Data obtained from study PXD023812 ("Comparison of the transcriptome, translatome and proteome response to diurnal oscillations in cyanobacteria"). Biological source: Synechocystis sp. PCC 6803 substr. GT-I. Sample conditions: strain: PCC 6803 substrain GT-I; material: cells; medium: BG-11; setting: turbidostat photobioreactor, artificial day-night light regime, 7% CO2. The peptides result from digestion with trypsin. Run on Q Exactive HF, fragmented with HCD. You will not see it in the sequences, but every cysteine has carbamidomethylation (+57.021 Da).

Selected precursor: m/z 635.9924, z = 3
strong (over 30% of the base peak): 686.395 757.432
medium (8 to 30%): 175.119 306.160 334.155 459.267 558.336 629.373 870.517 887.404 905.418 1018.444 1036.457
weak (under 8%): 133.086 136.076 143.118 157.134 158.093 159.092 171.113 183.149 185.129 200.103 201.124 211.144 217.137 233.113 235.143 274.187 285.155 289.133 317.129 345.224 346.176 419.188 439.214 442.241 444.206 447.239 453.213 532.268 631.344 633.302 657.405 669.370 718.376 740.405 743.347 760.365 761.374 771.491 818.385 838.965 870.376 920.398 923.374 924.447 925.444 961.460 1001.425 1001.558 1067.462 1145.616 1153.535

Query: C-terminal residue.
Arginine, written R.

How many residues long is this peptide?
It contains 18 residues.

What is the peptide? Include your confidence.
WFIADQGSMLAGAVNAVR
Reliability: 99%

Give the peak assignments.
143.118 internal AV-CO, 157.134 internal IA-CO, 158.093 y1-NH3, 159.092 immonium W, 171.113 internal AV, 175.119 y1, 185.129 internal IA, 200.103 internal AGA, 274.187 y2, 285.155 internal AVN, 306.160 a2, 334.155 b2, 345.224 y3, 442.241 y4-NH3, 447.239 b3, 459.267 y4, 558.336 y5, 629.373 y6, 633.302 b5, 669.370 y7-NH3, 686.395 y7, 740.405 y8-NH3, 743.347 b6-H2O, 757.432 y8, 818.385 b7, 870.517 y9, 887.404 b8-H2O, 905.418 b8, 1001.558 y10, 1018.444 b9-H2O, 1036.457 b9, 1145.616 y12

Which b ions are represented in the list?
b2, b3, b5, b7, b8 and b9.

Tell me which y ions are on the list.
y1, y2, y3, y4, y5, y6, y7, y8, y9, y10 and y12.

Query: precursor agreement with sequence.
The error is -0.7 ppm relative to the theoretical m/z of 635.9928.

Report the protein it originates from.
Long-chain-fatty-acid CoA ligase (slr1609, P73004), residues 138 to 155.